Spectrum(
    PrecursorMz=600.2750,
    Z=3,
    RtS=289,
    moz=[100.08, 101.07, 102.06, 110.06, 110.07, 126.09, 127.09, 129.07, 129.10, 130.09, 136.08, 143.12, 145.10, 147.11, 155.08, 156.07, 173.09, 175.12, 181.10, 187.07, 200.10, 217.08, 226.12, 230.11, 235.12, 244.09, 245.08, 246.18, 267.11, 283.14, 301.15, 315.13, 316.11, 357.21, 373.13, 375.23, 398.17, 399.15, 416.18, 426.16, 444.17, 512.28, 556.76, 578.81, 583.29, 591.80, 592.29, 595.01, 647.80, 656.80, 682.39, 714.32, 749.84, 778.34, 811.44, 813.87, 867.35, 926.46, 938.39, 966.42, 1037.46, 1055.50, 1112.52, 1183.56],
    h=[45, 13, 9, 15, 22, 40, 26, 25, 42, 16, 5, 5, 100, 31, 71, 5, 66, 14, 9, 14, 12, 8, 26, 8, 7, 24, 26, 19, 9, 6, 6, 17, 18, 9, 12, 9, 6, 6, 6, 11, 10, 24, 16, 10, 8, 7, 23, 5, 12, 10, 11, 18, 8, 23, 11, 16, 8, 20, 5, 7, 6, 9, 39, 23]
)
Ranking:
1. ATAGADEAGEDEK[Acetyl]HEVK (confidence 99%)
Modified residues: acetylation on K13; Explained intensity: 81%; Cleavages seen: 15 of 16; Taxon: Streptomyces coelicolor; Observed mass: 1797.803 Da
Explained peaks: 147.11: y1, 246.18: y2, 375.23: y3, 512.28: y4, 682.39: y5, 811.44: y6, 926.46: y7, 1055.50: y8, 1112.52: y9, 556.76: y9++, 1183.56: y10, 592.29: y10++, 656.80: y11++, 714.32: y12++, 749.84: y13++, 778.34: y14++, 813.87: y15++, 173.09: b2, 301.15: b4, 129.10: y1-H2O, 130.09: y1-NH3, 357.21: y3-H2O, 647.80: y11-H2O++, 155.08: b2-H2O, 226.12: b3-H2O, 283.14: b4-H2O, 145.10: a2, 101.07: internal AG-CO, 129.07: internal AG, 187.07: internal AD, 200.10: internal AGA, 217.08: internal DE-CO, 230.11: internal TAG, 244.09: internal GAD, 245.08: internal DE, 267.11: internal HE, 315.13: internal AGAD, 316.11: internal ADE, 373.13: internal GADE, 102.06: imm(E), 110.07: imm(H), 126.09: imm(K(ac)-NH3), 143.12: imm(K(ac))

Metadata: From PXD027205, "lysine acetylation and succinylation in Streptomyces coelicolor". Sample: Streptomyces coelicolor. The protein sample was treated with trypsin for digestion. Measured on Q Exactive HF-X (HCD).